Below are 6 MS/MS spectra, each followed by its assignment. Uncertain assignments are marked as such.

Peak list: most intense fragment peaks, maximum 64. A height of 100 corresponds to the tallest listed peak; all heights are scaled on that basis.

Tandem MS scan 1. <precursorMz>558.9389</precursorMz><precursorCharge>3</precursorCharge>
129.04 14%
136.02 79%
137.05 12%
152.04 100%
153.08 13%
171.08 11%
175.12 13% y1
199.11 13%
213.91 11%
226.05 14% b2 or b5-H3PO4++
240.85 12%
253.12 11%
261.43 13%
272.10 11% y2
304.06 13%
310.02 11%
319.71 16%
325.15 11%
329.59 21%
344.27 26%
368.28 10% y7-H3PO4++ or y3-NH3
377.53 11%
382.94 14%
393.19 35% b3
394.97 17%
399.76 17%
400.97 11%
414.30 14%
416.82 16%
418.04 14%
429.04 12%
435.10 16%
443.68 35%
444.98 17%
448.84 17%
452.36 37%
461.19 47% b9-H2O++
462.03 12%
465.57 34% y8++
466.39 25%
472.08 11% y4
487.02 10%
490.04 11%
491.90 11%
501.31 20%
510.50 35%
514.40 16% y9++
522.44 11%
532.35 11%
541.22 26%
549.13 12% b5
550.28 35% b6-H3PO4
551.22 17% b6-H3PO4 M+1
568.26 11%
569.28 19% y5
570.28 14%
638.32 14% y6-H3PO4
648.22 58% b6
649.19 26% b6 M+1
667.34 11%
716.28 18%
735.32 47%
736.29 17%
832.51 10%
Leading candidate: KPS(ph)VGVPPPS(ph)PSLPR - 65% / KPS(ph)VGVPPPSPS(ph)LPR - 30%
The fragments leave the site open.

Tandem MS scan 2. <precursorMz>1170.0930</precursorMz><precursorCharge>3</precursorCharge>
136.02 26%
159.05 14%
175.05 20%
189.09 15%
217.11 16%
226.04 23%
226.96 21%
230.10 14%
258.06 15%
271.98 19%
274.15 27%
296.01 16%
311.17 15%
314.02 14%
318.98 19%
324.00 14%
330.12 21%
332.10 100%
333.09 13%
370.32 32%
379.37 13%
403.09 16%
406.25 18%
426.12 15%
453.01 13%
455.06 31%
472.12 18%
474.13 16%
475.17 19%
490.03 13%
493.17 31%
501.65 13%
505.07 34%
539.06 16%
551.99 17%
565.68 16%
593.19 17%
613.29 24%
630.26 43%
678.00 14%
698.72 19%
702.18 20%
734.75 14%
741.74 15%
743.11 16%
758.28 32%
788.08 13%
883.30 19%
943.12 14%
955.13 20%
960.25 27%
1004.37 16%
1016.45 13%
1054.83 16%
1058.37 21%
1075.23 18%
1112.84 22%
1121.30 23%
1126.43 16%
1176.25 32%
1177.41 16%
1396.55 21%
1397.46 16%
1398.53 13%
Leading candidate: unknown

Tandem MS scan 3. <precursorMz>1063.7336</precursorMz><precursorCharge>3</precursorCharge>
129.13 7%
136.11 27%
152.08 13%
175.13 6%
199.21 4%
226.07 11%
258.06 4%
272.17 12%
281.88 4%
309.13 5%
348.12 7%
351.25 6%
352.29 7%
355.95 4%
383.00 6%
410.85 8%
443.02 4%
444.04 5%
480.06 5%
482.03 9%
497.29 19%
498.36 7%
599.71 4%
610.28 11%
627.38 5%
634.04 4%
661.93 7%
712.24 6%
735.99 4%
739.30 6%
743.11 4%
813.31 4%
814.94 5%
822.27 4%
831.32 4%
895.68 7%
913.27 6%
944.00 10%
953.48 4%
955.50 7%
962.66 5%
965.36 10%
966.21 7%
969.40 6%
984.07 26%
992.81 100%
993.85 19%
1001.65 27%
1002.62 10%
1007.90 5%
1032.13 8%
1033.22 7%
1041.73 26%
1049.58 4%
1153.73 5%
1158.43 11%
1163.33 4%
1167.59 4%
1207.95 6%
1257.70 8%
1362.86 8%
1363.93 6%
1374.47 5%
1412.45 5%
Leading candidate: no peptide assigned

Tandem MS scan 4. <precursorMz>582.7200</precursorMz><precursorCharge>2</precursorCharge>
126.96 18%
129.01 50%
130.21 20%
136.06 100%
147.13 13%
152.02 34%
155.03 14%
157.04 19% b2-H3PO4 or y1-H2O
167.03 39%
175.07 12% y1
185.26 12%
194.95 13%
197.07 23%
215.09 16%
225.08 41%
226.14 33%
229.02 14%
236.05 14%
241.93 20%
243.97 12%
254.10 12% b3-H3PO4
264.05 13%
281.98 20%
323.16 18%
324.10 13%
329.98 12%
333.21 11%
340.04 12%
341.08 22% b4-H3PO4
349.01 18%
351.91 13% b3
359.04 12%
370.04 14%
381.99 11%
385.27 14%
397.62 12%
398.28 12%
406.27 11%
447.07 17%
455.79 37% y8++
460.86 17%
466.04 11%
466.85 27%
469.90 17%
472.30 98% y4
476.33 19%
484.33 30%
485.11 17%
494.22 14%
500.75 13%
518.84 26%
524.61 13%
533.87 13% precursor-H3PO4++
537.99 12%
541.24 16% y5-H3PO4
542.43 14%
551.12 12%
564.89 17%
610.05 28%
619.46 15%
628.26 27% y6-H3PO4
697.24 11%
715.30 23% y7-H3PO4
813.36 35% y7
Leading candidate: SS(ph)PSSS(ph)PSLR - 75% / S(ph)SPSSS(ph)PSLR - 15%
The fragments leave the site open.

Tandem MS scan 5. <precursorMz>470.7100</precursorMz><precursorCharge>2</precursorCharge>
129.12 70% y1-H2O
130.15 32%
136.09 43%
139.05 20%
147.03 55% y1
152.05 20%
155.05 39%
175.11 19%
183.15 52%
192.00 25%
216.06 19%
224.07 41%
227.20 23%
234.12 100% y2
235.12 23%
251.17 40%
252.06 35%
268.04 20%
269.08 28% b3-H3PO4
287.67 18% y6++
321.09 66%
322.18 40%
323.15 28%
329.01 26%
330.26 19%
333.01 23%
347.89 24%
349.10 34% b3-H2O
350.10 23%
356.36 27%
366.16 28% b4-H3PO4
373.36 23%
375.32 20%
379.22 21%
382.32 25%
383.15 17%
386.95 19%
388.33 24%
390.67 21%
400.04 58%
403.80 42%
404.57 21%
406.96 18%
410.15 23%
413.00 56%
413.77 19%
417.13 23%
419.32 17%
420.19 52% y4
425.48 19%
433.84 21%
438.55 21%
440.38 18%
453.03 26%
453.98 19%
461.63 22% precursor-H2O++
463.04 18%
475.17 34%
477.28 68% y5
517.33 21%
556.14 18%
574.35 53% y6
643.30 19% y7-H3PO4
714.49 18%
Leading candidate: QAS(ph)PGSVSK - 99%
Calculated monoisotopic mass: 939.4063 Da

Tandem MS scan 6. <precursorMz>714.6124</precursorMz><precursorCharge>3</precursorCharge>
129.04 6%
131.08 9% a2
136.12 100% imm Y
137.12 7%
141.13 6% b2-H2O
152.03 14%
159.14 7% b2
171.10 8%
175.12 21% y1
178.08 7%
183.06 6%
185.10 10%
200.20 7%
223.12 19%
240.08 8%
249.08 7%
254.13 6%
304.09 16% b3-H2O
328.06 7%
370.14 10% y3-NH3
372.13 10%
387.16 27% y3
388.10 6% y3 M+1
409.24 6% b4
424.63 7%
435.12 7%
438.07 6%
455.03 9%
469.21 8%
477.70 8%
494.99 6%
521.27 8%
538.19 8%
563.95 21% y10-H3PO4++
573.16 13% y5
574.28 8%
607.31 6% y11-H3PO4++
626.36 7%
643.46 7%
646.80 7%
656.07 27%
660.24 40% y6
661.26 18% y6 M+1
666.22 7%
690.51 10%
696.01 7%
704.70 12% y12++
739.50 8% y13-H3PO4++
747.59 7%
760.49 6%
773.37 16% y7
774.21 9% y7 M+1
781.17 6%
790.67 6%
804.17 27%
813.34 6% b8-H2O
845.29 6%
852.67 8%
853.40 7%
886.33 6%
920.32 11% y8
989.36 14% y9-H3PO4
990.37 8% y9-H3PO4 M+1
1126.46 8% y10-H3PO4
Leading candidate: ASYSGTS(ph)PSHS(ph)FISGEPDR - 80% / ASYSGT(ph)SPSHS(ph)FISGEPDR - 5%
The fragments leave the site open.

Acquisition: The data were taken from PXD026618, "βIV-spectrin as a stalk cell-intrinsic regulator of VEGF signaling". Source species: Mus musculus. Instrument for these spectra: Orbitrap Fusion Lumos. Low-resolution MS/MS; allow 0.5 m/z on fragment masses.